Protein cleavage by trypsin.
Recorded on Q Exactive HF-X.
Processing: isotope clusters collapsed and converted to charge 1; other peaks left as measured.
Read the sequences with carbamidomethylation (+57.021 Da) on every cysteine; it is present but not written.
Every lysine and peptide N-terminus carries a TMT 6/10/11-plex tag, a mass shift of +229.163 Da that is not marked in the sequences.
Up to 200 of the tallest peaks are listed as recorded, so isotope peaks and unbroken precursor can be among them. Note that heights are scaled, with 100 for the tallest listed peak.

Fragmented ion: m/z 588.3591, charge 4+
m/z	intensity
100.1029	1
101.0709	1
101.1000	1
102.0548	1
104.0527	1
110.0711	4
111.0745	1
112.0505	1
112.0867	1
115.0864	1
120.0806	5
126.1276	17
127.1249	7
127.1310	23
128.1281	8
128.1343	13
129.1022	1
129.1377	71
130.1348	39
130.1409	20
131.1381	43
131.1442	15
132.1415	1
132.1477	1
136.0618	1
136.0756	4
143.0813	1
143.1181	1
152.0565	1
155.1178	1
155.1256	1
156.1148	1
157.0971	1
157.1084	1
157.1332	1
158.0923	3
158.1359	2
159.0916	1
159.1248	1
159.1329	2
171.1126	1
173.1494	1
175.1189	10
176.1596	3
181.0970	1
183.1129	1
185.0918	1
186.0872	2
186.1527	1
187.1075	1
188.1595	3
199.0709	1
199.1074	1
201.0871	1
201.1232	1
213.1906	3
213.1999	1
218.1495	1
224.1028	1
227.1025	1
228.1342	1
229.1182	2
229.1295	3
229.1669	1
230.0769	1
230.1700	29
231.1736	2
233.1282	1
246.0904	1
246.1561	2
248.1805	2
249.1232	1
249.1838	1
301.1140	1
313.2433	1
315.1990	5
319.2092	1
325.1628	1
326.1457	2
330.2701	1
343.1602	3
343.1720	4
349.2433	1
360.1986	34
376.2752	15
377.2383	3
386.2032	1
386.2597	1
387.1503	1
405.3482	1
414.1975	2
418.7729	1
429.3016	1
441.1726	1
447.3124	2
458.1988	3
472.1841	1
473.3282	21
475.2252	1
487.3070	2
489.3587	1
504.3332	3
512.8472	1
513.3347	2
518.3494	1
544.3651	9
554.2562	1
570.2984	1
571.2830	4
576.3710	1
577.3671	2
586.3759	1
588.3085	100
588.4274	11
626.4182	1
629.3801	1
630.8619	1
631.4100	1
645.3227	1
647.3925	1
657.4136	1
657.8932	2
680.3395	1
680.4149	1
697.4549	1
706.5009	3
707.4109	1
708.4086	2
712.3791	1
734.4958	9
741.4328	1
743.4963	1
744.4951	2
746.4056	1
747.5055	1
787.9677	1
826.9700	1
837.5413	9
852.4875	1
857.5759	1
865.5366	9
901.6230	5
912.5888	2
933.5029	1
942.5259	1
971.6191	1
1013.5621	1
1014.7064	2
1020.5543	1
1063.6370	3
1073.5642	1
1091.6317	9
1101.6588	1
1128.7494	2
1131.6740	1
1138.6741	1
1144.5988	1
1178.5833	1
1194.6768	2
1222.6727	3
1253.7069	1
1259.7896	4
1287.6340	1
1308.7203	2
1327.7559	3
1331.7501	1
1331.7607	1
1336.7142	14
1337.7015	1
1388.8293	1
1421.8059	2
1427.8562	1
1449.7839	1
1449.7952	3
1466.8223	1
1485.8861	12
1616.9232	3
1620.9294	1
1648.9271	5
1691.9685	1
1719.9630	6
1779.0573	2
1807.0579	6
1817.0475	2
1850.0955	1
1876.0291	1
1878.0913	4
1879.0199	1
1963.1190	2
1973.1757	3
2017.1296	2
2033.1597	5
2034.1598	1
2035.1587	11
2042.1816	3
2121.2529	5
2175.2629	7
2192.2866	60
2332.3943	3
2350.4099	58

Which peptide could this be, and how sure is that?
* FKMPEMNIKAPK | 0.99

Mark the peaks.
102.0548	imm(E)
104.0527	imm(M)
120.0806	imm(F)
126.1276	reporter
127.1249	reporter
127.1310	reporter
128.1281	reporter
128.1343	reporter
129.1377	reporter
130.1348	reporter
130.1409	reporter
131.1381	reporter
131.1442	reporter
132.1415	reporter isotope
132.1477	reporter isotope
230.1700	tag ion
231.1736	tag ion isotope
349.2433	a1
376.2752	y1
377.2383	b1
472.1841	internal PEMN
473.3282	y2
544.3651	y3
706.5009	a2
734.4958	b2
837.5413	a3
865.5366	b3
901.6230	y4
942.5259	internal PEMNIK
1014.7064	y5
1063.6370	a5
1091.6317	b5
1128.7494	y6
1194.6768	a6
1222.6727	b6
1259.7896	y7
1308.7203	a7
1336.7142	b7
1388.8293	y8
1421.8059	a8
1449.7952	b8
1485.8861	y9
1616.9232	y10
1779.0573	a9
1807.0579	b9
1850.0955	a10
1878.0913	b10
2350.4099	p

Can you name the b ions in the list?
b1, b2, b3, b5, b6, b7, b8, b9 and b10.

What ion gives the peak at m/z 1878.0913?
m/z 1878.0913, ion b10, the first 10 residues (FKMPEMNIKA), charge 1+.

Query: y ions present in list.
y1, y2, y3, y4, y5, y6, y7, y8, y9 and y10.